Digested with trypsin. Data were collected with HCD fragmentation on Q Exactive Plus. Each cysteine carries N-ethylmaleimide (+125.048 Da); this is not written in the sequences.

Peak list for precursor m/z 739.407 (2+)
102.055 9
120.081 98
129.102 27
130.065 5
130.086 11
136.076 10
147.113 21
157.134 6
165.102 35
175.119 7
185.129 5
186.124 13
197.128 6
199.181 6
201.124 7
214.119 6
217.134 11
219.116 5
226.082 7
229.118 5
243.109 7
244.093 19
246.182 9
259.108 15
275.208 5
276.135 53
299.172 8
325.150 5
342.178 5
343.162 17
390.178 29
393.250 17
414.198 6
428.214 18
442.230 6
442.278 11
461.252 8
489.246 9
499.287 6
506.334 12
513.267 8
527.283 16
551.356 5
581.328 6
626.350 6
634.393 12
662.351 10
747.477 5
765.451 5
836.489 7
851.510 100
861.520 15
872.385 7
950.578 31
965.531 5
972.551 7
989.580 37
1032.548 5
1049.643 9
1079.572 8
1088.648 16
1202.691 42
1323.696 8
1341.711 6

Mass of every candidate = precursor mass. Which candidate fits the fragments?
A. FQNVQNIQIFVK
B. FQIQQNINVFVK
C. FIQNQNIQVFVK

Answer: A
Number of matched b and y ions: 13 for A, 5 for B and 3 for C.

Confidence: 90%
Peak annotations:
120.081 → immonium F
129.102 → y1-H2O
130.086 → y1-NH3
147.113 → y1
186.124 → internal NV-CO
214.119 → internal NV
243.109 → internal QN
246.182 → y2
259.108 → b2-NH3
276.135 → b2
342.178 → internal QNV
390.178 → b3
393.250 → y3
461.252 → a4
489.246 → b4
506.334 → y4
634.393 → y5
747.477 → y6
861.520 → y7
972.551 → y8-NH3
989.580 → y8
1088.648 → y9
1202.691 → y10